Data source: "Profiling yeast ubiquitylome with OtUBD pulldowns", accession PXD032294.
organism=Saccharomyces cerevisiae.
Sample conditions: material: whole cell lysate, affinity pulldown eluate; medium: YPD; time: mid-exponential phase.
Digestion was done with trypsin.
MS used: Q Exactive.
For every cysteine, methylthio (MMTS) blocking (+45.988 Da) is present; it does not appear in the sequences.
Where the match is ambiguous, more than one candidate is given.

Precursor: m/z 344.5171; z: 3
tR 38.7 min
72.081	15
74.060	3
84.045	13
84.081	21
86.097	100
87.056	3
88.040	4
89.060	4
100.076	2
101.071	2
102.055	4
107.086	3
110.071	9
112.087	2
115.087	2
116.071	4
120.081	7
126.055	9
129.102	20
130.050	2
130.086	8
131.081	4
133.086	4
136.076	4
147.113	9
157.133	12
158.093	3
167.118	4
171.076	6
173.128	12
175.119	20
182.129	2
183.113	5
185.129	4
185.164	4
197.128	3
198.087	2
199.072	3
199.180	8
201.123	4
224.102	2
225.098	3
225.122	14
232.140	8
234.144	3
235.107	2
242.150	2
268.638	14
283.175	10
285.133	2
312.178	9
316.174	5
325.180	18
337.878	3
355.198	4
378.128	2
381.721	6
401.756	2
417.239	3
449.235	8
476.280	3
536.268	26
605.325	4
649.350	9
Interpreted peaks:
- y1 +R, 175.119
- y2 +H, 312.178
- y3 +H, 449.235
- y3^2, 225.122
- y4 +S, 536.268
- y4^2, 268.638
- y5 +I, 649.350
- y5^2, 325.180
- y6^2 +I, 381.721
- y7^2 +A, 417.239
- b2 +[-17.0265]-QS, 199.072
- y1-NH3, 158.093
- y5-H2O^2, 316.174
- a1, 84.045
- a2, 171.076
- int AI-CO, 157.133
- int IS-CO, 173.128
- int IS-H2O, 183.113
- int AI, 185.129
- int IS, 201.123
- int SH, 225.098
- imm L/I, 86.097
- imm Q, 101.071
- imm H, 110.071
- imm R-NH3, 112.087
Leading candidate: [-17.0265]-QSAIISHHR
How sure: 99%
PTMs: cyclisation to pyroglutamate on the N-terminus
Calculated mass: 1030.5308 Da
Error: -1.3 ppm
Matched intensity: 60%
Bonds covered: 7 of 8
Protein: DNA-directed RNA polymerase I subunit RPA190 (RPA190, P10964)
Position in protein: 1447-1455
Organism: Saccharomyces cerevisiae
Neutral mass: 1030.529 Da
Residues the ladder does not order: Q1-S2